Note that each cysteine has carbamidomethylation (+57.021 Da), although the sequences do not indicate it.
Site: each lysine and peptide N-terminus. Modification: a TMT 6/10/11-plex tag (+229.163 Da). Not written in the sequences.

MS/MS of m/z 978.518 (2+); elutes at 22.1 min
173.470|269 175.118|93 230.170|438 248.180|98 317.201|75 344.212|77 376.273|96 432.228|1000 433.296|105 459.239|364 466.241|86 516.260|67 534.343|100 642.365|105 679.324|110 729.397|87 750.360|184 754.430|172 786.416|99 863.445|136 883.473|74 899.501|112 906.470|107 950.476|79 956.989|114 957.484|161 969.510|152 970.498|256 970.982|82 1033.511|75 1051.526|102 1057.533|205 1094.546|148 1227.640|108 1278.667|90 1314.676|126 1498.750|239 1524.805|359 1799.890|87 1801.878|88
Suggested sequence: SDPLSGISSEGYTGK
Confidence in the match: almost certain
Alternatives: none
Modifications: only the fixed ones
Monoisotopic mass: 1955.0253 Da
Intensity explained: 56%
Protein's organism: Chaetomium thermophilum
Precursor neutral mass: 1955.021 Da
Ion assignments: 230.170 is cleaved tag | 317.201 is b(1) | 376.273 is y(1) | 432.228 is b(2) | 433.296 is y(2) | 534.343 is y(3) | 642.365 is b(4) | 729.397 is b(5) | 754.430 is y(5) | 786.416 is b(6) | 883.473 is y(6) | 899.501 is b(7) | 969.510 is precursor-H2O^2+ | 970.498 is y(7) | 1057.533 is y(8) | 1227.640 is y(10) | 1314.676 is y(11) | 1524.805 is y(13)

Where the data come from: Sample: Thermochaetoides thermophila. Mycelium ground in liquid nitrogen, phenol extraction, trypsin digestion, TMT-10plex labelling, high-pH reversed-phase fractionation; HILIC glycopeptide enrichment with PNGase F deglycosylation; nanoLC-MS/MS data-dependent acquisition on Orbitrap. Conditions of this sample: strain: CGMCC 3.17990; material: mycelium; medium: CCM medium; time: 3 days growth; temperature: 30, 50 and 55 °C mixed in one TMT set; fraction: 16. Cleavage enzyme: trypsin. Precursors were fragmented using HCD; instrument: Q Exactive Plus.